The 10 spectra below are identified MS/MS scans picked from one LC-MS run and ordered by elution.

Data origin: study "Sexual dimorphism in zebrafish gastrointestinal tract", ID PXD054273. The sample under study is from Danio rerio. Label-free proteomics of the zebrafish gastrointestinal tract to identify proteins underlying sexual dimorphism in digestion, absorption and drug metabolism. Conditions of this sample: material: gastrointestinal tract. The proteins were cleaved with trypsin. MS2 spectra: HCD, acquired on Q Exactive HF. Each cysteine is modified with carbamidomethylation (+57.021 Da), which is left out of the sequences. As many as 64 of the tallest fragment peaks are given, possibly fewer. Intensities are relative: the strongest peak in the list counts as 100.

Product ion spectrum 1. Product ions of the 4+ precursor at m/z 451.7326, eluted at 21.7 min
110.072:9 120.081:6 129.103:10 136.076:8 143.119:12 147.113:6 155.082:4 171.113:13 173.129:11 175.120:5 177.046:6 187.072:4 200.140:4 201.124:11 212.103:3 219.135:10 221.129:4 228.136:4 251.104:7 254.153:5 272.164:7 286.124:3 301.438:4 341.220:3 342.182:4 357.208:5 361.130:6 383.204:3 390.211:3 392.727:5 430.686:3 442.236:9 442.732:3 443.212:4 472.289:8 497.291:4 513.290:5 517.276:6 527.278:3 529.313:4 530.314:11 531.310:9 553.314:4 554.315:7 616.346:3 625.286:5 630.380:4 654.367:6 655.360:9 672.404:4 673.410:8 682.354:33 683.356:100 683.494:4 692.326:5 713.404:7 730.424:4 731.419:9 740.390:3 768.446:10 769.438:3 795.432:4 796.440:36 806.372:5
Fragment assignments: y1 +R at 175.120; y3 +TN at 390.211; y9(2+) at 527.278; b2 +IG at 171.113; a2 at 143.119; immonium H at 110.072
Candidates, best first:
1. IGHSLNEAEINHVTNR (0.90)
Molecular formula: C75H122N26O26; Order not shown by the fragments: I1-G2, H3-E7, A8-V13, T14-N15

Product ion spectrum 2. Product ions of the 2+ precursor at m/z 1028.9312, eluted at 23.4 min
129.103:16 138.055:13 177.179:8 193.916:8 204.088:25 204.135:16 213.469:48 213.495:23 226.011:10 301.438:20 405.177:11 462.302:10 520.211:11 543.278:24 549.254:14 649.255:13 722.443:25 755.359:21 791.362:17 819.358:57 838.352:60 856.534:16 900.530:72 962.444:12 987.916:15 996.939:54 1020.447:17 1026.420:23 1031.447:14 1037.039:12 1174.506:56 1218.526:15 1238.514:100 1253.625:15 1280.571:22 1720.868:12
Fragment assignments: y2 +GK at 204.135; y5 +DTE at 549.254; y9 at 1026.420; y11 +PD at 1238.514; b3 +M[Oxidation]EK at 405.177; b4 +D at 520.211; b5 +E at 649.255; b7 +GI at 819.358; b9 +PD at 1031.447; y1-H2O at 129.103; y11-CH4SO at 1174.506; b7-CH4SO at 755.359; a7 at 791.362; parent-CH4SO(2+) at 996.939
Candidates, best first:
1. M[Oxidation]EKDEGIPDGM[Oxidation]CIDTEGK (0.90)
Molecular formula: C81H133N21O35S3; Order not shown by the fragments: M1-K3, G6-I7, P8-D9, G10-I13, D14-E16, G17-K18

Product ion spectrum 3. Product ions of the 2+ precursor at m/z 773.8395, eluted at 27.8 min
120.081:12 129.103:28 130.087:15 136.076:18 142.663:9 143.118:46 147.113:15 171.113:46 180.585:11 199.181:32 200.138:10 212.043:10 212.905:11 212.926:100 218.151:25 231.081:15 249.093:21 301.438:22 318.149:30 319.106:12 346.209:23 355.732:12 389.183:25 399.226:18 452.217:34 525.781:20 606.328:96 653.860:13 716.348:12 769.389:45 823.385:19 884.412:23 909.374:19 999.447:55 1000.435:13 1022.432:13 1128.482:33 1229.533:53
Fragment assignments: y1 +K at 147.113; y2 +A at 218.151; y3 +Q at 346.209; y5 +PY at 606.328; y6 +Y at 769.389; y7 +D at 884.412; y8 +D at 999.447; y9 +E at 1128.482; y10 +T at 1229.533; b2 +GL at 171.113; b3 +M[Oxidation] at 318.149; y1-H2O at 129.103; y1-NH3 at 130.087; y2-H2O at 200.138; a2 at 143.118; internal-M[Oxidation]T-H2O at 231.081; internal-M[Oxidation]T at 249.093; internal-PYQ at 389.183; immonium Y at 136.076
Candidates, best first:
1. GLM[Oxidation]TEDDYPYQAK (0.99)
Molecular formula: C67H99N15O25S; Order not shown by the fragments: G1-L2, P9-Y10

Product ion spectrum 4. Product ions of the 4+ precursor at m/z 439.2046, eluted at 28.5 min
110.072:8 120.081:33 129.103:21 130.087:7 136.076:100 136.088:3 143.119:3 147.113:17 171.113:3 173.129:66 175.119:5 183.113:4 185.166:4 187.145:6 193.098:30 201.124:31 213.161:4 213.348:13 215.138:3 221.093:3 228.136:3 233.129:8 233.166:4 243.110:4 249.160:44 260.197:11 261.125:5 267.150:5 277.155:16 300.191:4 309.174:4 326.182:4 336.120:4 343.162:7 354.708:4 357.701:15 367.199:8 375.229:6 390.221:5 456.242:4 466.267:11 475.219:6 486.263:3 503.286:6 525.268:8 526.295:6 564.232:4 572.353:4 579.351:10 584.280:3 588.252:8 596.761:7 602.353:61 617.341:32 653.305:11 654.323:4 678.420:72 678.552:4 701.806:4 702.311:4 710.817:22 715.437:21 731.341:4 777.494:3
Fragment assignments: y1 +K at 147.113; y7(2+) at 475.219; y9(2+) +QD at 596.761; y10(2+) +L at 653.305; y11(2+) +D at 710.817; b2 +LG at 171.113; y1-H2O at 129.103; y1-NH3 at 130.087; y2-NH3 at 277.155; y9-NH3(2+) at 588.252; y11-H2O(2+) at 701.806; y11-NH3(2+) at 702.311; a2 at 143.119; internal-GYD at 336.120; immonium H at 110.072; immonium F at 120.081; immonium Y at 136.076
Candidates, best first:
1. LGYDLQDDRHSCFK (0.90)
Molecular formula: C75H112N22O25S; Order not shown by the fragments: L1-G2, Q6-D7, D8-F13
Apparently also in the isolation window: TVVLVGYK, 2+, precursor 439.77. Ions: b2 at 201.124; b3 at 300.191; y3 at 367.199; y4 at 466.267; y5 at 579.351; y6 at 678.420

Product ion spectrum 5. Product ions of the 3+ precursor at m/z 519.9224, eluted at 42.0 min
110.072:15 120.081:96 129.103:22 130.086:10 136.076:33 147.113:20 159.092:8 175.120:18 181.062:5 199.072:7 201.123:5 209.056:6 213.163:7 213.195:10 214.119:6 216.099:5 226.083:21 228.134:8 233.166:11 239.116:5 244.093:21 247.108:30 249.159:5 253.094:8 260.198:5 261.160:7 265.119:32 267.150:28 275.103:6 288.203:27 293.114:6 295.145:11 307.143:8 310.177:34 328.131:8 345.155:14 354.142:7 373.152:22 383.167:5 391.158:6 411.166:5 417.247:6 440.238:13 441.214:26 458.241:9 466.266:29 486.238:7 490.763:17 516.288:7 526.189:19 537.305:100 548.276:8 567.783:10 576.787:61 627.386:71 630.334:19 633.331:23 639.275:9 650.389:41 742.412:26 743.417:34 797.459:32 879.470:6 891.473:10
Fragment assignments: y1 +R at 175.120; y2 +I at 288.203; y3 +E at 417.247; y5 +PI at 627.386; y6 +D at 742.412; y7 +H at 879.470; y7(2+) at 440.238; y8(2+) +T at 490.763; y9(2+) +D at 548.276; y10(2+) +G at 576.787; y11(2+) +L at 633.331; b2 +EY at 293.114; y10-H2O(2+) at 567.783; b2-H2O at 275.103; a2 at 265.119; internal-DTH at 354.142; internal-GDTH at 411.166; immonium H at 110.072; immonium Y at 136.076
Candidates, best first:
1. EYLGDTHDPIEIR (0.99)
Molecular formula: C68H104N18O24; Order not shown by the fragments: E1-Y2, P9-I10

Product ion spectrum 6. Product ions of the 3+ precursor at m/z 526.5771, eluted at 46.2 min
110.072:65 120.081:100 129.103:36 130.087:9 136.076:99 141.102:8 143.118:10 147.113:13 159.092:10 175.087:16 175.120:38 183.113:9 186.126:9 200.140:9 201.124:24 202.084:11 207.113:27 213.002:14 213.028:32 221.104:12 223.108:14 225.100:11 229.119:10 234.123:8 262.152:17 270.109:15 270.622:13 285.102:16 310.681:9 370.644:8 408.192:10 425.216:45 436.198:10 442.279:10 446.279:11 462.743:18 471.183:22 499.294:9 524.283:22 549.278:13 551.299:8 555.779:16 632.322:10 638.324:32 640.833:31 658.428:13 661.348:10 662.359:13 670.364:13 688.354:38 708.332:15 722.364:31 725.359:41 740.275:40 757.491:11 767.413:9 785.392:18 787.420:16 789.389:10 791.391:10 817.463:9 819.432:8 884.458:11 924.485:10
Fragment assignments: y1 +R at 175.120; y2 +S at 262.152; y3 +Y at 425.216; y4 +V at 524.283; y5 +N at 638.324; y6 +S at 725.359; b2 +HM[Oxidation] at 285.102; b3 +W at 471.183; b6 +PGD at 740.275; b6(2+) at 370.644; y3-NH3 at 408.192; y6-NH3 at 708.332; b2-CH4SO at 221.104; internal-PGD at 270.109; immonium H at 110.072; immonium Y at 136.076; immonium W at 159.092
Candidates, best first:
1. HM[Oxidation]WPGDLSNVYSR (0.99)
Molecular formula: C69H100N20O21S; Order not shown by the fragments: H1-M2, P4-D6
Apparently also in the isolation window: LPSHNIYGLGEHVHQTFR, 4+, precursor 527.02. Ions: b5 at 549.278; b6 at 662.359; y5 at 688.354; y6 at 787.420; y7 at 924.485

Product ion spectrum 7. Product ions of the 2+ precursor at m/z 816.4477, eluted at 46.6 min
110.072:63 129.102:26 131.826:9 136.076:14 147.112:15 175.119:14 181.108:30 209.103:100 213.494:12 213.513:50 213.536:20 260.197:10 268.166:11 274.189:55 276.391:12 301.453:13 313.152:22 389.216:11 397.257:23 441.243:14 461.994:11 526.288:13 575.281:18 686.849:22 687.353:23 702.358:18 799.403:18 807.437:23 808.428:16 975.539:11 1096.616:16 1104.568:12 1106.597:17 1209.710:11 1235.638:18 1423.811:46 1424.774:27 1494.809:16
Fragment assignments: y1 +K at 147.112; y2 +L at 260.197; y3 +H at 397.257; y12 at 1423.811; y13 +A at 1494.809; b2 +HA at 209.103; b10 at 1106.597; b11 +E at 1235.638; b12(2+) +H at 686.849; y1-H2O at 129.102; a2 at 181.108; parent-H2O(2+) at 807.437; immonium H at 110.072; b12(2+) M+1 at 687.353
Candidates, best first:
1. HASQLSQQLLEHLK (0.90)
Molecular formula: C71H118N22O22; Order not shown by the fragments: S3-L10

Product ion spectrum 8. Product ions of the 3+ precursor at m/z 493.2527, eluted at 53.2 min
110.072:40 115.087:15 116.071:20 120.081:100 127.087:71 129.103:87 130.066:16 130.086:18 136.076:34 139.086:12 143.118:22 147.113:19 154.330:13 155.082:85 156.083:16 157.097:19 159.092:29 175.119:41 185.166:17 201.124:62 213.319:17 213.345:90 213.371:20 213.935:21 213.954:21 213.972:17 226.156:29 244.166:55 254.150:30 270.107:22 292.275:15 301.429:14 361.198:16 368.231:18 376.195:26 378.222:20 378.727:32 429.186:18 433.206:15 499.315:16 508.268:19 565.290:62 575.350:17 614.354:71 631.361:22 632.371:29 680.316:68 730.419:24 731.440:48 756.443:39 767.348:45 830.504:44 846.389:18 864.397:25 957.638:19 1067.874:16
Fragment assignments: y1 +R at 175.119; y2 +W at 361.198; y3 +F at 508.268; y4 +G at 565.290; y5 +D at 680.316; y6 +S at 767.348; y7 +P at 864.397; b6 at 614.354; y7-H2O at 846.389; b4-H2O at 368.231; immonium F at 120.081; immonium W at 159.092
Candidates, best first:
1. KVGTLDPSDGFWR (0.99)
Molecular formula: C67H100N18O20; Order not shown by the fragments: K1-D6

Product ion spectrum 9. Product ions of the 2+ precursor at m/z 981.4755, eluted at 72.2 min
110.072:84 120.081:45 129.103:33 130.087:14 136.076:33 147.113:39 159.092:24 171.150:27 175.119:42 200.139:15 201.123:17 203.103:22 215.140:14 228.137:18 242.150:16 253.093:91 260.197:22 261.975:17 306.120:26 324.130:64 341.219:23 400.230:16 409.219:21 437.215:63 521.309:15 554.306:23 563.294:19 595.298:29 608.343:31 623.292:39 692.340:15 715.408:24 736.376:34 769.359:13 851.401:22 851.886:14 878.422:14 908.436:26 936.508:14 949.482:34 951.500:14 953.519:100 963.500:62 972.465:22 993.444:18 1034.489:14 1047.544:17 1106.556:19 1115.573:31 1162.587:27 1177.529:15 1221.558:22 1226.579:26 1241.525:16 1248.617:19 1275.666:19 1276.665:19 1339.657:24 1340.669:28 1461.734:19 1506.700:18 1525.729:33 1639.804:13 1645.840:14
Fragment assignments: y1 +K at 147.113; y2 +I at 260.197; y4 +NF at 521.309; y5 +S at 608.343; y10 at 1226.579; y11 +I at 1339.657; y12 +W at 1525.729; b2 +HD at 253.093; b3 +A at 324.130; b4 +L at 437.215; b5 +W at 623.292; b6 +I at 736.376; b7 +D at 851.401; b10 +M[Oxidation]NE at 1241.525; b14(2+) at 851.886; b15(2+) +I at 908.436; y1-H2O at 129.103; y1-NH3 at 130.087; y9-CH4SO at 1047.544; y11-CH4SO at 1275.666; y12-CH4SO at 1461.734; b3-H2O at 306.120; b10-CH4SO at 1177.529; a4 at 409.219; a5 at 595.298; parent-CH4SO(2+) at 949.482; parent-H2O(2+) at 972.465; internal-IS at 201.123; immonium H at 110.072; immonium F at 120.081; immonium W at 159.092; y11-CH4SO M+1 at 1276.665; y11 M+1 at 1340.669
Candidates, best first:
1. HDALWIDM[Oxidation]NEISNFIK (0.99)
Molecular formula: C88H132N22O27S; Order not shown by the fragments: H1-D2, M8-E10, N13-F14

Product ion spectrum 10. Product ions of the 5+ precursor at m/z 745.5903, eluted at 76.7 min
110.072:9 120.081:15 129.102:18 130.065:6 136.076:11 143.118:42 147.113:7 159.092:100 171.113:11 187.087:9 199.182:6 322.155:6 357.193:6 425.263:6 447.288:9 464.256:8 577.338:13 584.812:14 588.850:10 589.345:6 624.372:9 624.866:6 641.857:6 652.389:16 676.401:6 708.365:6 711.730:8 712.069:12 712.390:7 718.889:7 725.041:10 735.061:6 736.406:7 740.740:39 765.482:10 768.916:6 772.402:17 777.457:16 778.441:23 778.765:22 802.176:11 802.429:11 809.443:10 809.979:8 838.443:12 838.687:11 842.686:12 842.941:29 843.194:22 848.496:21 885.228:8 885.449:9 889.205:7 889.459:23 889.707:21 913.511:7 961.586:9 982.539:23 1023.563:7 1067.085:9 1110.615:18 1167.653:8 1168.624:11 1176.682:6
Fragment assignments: y3 +HLR at 425.263; y5 +NL at 652.389; y6 +I at 765.482; y7(2+) +K at 447.288; y10 +PAD at 1176.682; y10(2+) at 588.850; y11(2+) +A at 624.372; y18(2+) at 1023.563; y19(2+) +S at 1067.085; y19(3+) at 711.730; y20(2+) +S at 1110.615; y20(3+) at 740.740; y21(3+) +I at 778.441; b2 +GL at 171.113; b3 +W at 357.193; a2 at 143.118; immonium H at 110.072; immonium F at 120.081; immonium Y at 136.076; immonium W at 159.092; y19(3+) M+1 at 712.069
Candidates, best first:
1. GLWYDFHTGNSLISSGEEIKLEAPADKINLHLR (0.90)
Molecular formula: C168H259N45O51; Order not shown by the fragments: G1-L2, Y4-L12, G16-E22, P24-D26, N29-L30, H31-R33